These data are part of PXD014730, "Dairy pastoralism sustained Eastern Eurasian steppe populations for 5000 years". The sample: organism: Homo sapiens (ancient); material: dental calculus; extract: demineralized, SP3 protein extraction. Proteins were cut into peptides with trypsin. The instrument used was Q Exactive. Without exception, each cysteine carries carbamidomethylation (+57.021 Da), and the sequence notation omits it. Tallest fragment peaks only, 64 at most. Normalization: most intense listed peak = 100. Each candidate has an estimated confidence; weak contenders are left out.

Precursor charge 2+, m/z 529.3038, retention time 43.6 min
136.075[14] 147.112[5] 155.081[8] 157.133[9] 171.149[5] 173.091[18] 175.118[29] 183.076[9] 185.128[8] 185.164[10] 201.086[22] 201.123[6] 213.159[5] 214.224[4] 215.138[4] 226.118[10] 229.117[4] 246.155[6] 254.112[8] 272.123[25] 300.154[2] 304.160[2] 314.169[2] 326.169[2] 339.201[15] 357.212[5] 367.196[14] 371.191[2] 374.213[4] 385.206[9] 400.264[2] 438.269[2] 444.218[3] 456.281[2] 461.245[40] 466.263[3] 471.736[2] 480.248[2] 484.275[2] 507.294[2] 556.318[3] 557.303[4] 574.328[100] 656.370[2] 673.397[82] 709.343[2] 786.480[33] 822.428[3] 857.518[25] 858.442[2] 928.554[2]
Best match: EAALVLSQAR 99%
Modified residues: none | Formula: C45H80N14O15 | Calculated monoisotopic mass: 1056.5928 Da | Precursor mass error: +0.3 ppm | Matched intensity: 83% | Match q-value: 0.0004 | Neutral mass: 1056.593 Da
Peak annotations:
y1 175.118
y2 246.155
y3 374.213
y4 461.245
y5 574.328
y6 673.397
y7 786.480
y8 857.518
y9 928.554
b2 201.086
b3 272.123
b4 385.206
b5 484.275
y4-NH3 444.218
y5-H2O 556.318
y5-NH3 557.303
y6-NH3 656.370
b2-H2O 183.076
b3-H2O 254.112
b4-H2O 367.196
b5-H2O 466.263
a2 173.091
a4 357.212
a5 456.281
AL-CO internal 157.133
AL internal 185.128
LV-CO internal 185.164
LS internal 201.123
LV internal 213.159